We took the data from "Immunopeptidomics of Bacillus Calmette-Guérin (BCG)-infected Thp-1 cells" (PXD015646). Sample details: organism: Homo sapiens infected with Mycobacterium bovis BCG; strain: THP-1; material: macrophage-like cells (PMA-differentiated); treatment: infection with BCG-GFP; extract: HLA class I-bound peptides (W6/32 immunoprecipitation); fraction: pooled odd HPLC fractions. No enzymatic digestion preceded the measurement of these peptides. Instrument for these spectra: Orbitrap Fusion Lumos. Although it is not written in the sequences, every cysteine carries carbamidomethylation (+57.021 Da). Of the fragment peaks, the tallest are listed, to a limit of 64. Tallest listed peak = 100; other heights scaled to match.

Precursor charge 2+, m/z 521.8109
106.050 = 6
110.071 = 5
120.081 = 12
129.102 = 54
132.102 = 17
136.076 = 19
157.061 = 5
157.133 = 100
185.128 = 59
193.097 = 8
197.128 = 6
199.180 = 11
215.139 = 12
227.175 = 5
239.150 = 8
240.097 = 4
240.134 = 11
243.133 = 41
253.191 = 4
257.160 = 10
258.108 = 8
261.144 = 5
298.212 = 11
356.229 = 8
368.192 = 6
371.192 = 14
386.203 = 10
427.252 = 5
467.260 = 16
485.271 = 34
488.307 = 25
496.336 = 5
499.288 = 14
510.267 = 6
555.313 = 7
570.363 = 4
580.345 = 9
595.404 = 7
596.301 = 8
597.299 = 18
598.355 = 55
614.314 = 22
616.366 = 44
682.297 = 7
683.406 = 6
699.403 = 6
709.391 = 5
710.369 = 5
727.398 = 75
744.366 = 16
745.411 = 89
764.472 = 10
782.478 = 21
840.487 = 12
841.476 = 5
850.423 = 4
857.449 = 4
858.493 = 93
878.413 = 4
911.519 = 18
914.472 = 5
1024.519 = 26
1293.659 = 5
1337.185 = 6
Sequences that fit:
  ALIEQKVEL	high
Chemical formula: C47H83N11O15
Calculated mass: 1041.6070 Da
Matched intensity: 70%
Backbone bonds with an ion: 7 of 8
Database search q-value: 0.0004
From protein: RILP-like protein 1 (RILPL1, Q5EBL4)
Residues: 221-229
Observed mass: 1041.607 Da
Residues whose order the peaks leave open: A1-L2
Explained peaks: y1 = 132.102; a2 = 157.133; b2 = 185.128; int. LI-CO = 199.180; int. LI = 227.175; int. EQ-H2O = 240.097; y2-H2O = 243.133; int. QK = 257.160; int. EQ = 258.108; y2 = 261.144; b3 = 298.212; int. QKV = 356.229; int. EQK-H2O = 368.192; int. IEQ = 371.192; int. EQK = 386.203; b4 = 427.252; int. EQKV = 485.271; y4 = 488.307; int. IEQK = 499.288; b5 = 555.313; y5-H2O = 598.355; y5 = 616.366; b6 = 683.406; y6-H2O = 727.398; y6 = 745.411; b7-H2O = 764.472; b7 = 782.478; y7-H2O = 840.487; y7 = 858.493; b8 = 911.519